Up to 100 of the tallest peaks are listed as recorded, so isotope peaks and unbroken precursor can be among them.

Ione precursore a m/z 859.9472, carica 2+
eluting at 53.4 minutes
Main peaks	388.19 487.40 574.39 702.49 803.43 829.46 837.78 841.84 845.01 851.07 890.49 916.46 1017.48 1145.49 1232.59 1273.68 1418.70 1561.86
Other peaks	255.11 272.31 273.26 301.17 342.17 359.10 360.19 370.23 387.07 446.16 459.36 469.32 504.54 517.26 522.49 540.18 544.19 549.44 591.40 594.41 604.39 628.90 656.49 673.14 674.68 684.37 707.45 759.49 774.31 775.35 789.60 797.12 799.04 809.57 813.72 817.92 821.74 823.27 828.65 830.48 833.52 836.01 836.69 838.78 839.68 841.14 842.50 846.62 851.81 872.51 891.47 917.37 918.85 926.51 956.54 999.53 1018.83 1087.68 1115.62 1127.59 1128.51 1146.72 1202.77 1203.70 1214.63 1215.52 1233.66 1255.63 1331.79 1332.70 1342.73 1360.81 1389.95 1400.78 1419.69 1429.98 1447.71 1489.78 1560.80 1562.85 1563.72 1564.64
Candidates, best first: {"[TMT6plex]-ASVSQTSPQSASSPR": "confident"}
Mods: a TMT 6/10/11-plex tag on the N-terminus; Molecular formula: C67[13C]4H120N21[15N]O27; Precursor error: +0.0 ppm; Cleavages seen: 12 of 14; Protein: RB1-inducible coiled-coil protein 1 (RB1CC1, Q8TDY2); Neutral mass: 1717.880 Da; Residues whose order the peaks leave open: P8-Q9, P14-R15
Fragment matches: y2-NH3 at 255.11, y2 at 272.31, a1 at 273.26, b1 at 301.17, y3-NH3 at 342.17, y3 at 359.10, a2 at 360.19, b2-H2O at 370.23, b2 at 388.19, y4 at 446.16, a3 at 459.36, b3-H2O at 469.32, b3 at 487.40, y5 at 517.26, b4 at 574.39, y6 at 604.39, b5-H2O at 684.37, b5 at 702.49, b6 at 803.43, y8 at 829.46, y8 isotope at 830.48, p-H2O^2+ at 851.07, b7-H2O at 872.51, b7 at 890.49, b7 isotope at 891.47, y9 at 916.46, y9 isotope at 917.37, y10-H2O at 999.53, y10 at 1017.48, b9 at 1115.62, y11-H2O at 1127.59, y11 at 1145.49, b10 at 1202.77, b10 isotope at 1203.70, y12-H2O at 1214.63, y12 at 1232.59, y12 isotope at 1233.66, b11-H2O at 1255.63, b11 at 1273.68, y13 at 1331.79, y13 isotope at 1332.70, b12-H2O at 1342.73, b12 at 1360.81, y14-H2O at 1400.78, y14 at 1418.70, y14 isotope at 1419.69, b13 at 1447.71

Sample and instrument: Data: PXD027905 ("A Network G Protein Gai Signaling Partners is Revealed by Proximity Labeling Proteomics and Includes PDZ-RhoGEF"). The sample was sourced from Homo sapiens. For digestion, trypsin was used. The peptide ions were fragmented by CID; the mass spectrometer was Orbitrap Fusion. Expect fragment mass errors of up to 0.5 m/z.